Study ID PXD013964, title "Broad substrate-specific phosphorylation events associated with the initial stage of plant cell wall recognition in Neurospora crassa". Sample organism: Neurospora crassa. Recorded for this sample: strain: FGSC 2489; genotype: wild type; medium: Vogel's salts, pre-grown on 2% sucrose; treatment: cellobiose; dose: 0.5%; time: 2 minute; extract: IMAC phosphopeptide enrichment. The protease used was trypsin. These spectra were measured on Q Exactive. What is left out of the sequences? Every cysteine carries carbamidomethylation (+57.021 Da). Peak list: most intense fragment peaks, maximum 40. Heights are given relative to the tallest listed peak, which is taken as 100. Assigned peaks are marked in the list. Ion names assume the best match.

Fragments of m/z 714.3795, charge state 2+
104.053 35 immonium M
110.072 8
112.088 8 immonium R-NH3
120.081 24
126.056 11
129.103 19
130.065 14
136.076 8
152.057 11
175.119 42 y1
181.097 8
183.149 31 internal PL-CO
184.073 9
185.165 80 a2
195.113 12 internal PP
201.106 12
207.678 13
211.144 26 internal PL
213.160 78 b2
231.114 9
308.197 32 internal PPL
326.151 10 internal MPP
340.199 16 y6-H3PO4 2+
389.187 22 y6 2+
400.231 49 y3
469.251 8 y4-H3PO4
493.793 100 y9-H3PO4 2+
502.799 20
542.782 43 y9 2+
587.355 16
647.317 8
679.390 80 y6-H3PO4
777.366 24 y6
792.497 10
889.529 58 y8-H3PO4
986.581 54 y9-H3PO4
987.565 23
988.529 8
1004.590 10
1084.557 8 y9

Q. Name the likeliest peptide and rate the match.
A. LVMPPLPLS(ph)PQR 99%